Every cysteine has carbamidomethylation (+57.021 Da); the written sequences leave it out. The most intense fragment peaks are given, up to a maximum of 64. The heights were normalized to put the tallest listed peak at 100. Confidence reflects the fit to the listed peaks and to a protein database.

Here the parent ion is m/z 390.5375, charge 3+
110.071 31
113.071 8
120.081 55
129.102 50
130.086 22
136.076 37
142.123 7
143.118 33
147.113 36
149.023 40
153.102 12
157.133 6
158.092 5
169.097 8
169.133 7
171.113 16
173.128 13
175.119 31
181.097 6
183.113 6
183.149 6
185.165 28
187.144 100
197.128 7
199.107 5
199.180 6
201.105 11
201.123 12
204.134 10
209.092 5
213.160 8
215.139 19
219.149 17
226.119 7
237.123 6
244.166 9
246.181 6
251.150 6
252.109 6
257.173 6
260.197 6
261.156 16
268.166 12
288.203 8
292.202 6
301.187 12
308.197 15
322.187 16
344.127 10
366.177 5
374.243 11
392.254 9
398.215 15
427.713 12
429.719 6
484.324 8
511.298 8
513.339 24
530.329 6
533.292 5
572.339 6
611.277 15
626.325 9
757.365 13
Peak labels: 110.071 = imm(H); 129.102 = y(1)-H2O; 130.086 = y(1)-NH3; 147.113 = y(1); 187.144 = a(2); 197.128 = b(2)-H2O; 215.139 = b(2); 261.156 = y(2); 344.127 = int PMD; 366.177 = int DIH; 398.215 = y(3); 427.713 = y(7)^2; 511.298 = y(4); 626.325 = y(5); 757.365 = y(6)
Shortlist:
- TLTPMDIHNK, probability 99%
PTMs: none | Monoisotopic mass: 1168.5910 Da | Matched intensity: 37% | Bonds covered: 8 of 9 | Measured neutral mass: 1168.591 Da

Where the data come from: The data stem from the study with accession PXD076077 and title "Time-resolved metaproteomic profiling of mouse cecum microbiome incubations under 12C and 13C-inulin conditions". Proteins were cut into peptides with trypsin. The peptide ions were fragmented by HCD; the mass spectrometer was Orbitrap Fusion.